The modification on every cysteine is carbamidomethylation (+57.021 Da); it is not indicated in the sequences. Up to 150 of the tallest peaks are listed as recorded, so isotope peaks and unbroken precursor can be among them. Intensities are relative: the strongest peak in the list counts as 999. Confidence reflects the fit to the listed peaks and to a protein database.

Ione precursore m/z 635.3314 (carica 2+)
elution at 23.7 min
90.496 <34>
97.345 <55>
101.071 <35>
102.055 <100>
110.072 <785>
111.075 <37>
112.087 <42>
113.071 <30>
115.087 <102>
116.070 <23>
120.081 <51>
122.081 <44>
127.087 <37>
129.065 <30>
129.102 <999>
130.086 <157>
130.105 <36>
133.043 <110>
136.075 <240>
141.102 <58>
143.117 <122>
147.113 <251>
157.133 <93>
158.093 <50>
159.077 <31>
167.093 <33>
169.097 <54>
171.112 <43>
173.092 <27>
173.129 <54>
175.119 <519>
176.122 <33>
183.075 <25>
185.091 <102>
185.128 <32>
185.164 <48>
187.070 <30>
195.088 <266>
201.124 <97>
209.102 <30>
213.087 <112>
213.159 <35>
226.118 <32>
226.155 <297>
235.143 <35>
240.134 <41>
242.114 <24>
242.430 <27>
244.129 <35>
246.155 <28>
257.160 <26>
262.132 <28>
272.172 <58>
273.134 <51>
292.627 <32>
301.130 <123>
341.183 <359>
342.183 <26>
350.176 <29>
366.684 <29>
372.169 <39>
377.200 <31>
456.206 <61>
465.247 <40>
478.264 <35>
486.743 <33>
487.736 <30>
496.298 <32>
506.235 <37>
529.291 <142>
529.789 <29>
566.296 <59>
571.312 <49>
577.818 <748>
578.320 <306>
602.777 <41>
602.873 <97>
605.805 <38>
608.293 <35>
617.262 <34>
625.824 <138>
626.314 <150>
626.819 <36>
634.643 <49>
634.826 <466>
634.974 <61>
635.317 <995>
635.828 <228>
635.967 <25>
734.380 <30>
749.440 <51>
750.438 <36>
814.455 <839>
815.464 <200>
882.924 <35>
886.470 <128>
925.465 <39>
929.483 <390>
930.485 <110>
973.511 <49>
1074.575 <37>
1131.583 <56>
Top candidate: DPKDPEWVKR
ID confidence: strong
Lower-ranked matches: none
Theoretical neutral mass: 1268.6513 Da
Matched intensity: 34%
Bonds covered: 5 of 9
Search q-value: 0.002
Order taken from the database: P5-K9
Ions assigned: 814.455 y6, 577.818 y9++, 175.119 y1, 929.483 y7, 341.183 b3, 578.320 y9++ 13C, 815.464 y6 13C, 529.291 y8++, 213.087 b2, 930.485 y7 13C, 185.091 a2, 102.055 immonium E, 456.206 b4, 158.093 y1-NH3, 112.087 immonium R-NH3, 465.247 y7++, 176.122 y1 13C, 529.789 y8++ 13C, 342.183 b3 13C

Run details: Sample: Moorella thermoacetica ATCC 39073. The study asks how sporulation temperature affects the structure and protein composition of Moorella thermoacetica spores. Spores were produced at the optimal (55 °C) or low-limit (45 °C) temperature, and total spore protein extracts were compared by label-free shotgun proteomics on three biological replicates per temperature. Recorded for this sample: strain: ATCC 39073; material: spores; treatment: sporulation at 55 °C; medium: meat liver agar; extract: total spore protein extract. Protease: trypsin. Instrument: Exactive Plus (fragmentation by HCD).